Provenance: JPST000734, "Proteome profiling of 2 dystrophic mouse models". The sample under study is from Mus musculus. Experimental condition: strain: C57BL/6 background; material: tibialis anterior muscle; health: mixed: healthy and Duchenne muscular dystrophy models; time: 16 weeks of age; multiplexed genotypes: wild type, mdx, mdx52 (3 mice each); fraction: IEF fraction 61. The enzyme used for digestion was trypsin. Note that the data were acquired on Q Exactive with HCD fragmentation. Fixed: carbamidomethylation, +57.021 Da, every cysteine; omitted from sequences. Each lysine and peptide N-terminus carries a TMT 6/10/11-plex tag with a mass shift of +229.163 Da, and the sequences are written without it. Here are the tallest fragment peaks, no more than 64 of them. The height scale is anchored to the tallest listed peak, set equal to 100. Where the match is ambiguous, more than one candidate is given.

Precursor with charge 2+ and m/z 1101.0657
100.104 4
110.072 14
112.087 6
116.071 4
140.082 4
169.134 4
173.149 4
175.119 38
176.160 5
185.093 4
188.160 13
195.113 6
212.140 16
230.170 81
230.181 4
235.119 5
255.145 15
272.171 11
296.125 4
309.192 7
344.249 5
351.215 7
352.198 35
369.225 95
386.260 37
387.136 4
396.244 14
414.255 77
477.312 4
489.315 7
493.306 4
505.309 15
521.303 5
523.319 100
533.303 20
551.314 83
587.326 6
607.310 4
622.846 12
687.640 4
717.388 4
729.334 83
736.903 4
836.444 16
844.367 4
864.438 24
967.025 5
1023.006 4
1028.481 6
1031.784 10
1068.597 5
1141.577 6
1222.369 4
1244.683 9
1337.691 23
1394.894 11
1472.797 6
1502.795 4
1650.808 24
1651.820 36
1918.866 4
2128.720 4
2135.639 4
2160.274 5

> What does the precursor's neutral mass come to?
2200.117 Da, where the mass equals 2 times (m/z − 1.00728).

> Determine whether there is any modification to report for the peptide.
No reportable modification.

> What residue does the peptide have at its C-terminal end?
R, arginine.

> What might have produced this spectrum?
PSHPSEPVLAIDACEPPR, probability 99%

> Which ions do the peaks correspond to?
523.319 a3, 369.225 y3, 729.334 y6, 551.314 b3, 230.170 tag ion, 414.255 b2, 175.119 y1, 386.260 a2, 1651.820 y15+i, 352.198 y3-NH3, 864.438 b6, 1650.808 y15, 1337.691 y12, 533.303 b3-H2O, 836.444 a6, 255.145 y2-NH3, 396.244 b2-H2O, 110.072 imm. H, 622.846 b10(2+), 272.171 y2, 1244.683 b10, 351.215 y3-H2O, 1472.797 b12, 1028.481 y9, 112.087 imm. R-NH3, 587.326 b9(2+), 195.113 internal-PP, 1141.577 y10, 235.119 internal-HP, 387.136 internal-CEP, 717.388 b5-H2O, 736.903 b12(2+), 844.367 y7, 185.093 internal-PS

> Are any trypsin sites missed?
No, none.